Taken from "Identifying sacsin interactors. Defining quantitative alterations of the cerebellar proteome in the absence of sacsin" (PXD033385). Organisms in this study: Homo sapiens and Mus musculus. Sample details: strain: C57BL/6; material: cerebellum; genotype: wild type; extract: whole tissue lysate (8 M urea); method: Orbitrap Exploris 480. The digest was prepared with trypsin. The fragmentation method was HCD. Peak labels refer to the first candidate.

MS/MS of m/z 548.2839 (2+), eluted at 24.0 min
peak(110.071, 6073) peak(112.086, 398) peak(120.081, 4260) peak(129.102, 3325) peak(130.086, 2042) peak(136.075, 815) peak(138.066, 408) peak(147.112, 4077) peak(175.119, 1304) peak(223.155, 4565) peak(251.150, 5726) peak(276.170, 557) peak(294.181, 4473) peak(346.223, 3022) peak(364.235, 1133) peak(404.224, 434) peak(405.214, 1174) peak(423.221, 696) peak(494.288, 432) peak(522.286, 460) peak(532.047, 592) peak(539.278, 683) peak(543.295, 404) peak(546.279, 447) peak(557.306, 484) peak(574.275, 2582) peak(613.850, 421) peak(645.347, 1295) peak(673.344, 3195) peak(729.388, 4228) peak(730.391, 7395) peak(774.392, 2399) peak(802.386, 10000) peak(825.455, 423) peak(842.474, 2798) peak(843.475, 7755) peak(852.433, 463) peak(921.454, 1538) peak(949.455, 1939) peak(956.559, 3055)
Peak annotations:
147.112	y1
294.181	y2
423.221	y3
522.286	y4
852.433	y8
574.275	b6
673.344	b7
802.386	b8
949.455	b9
129.102	y1-18
130.086	y1-17
276.170	y2-18
405.214	y3-18
546.279	a6
645.347	a7
774.392	a8
921.454	a9
539.278	precursor-18(2+)
112.086	immonium R-17
120.081	immonium F
Proposed sequence: SRGCAVVEFK - 0.99
Chemical formula: C47H78N14O14S | Monoisotopic mass: 1094.5543 Da | Precursor error: -0.9 ppm | Matched intensity: 47% | Bonds covered: 5 of 9 | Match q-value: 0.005 | Measured neutral mass: 1094.553 Da | Order not shown by the fragments: S1-R2, G3-V6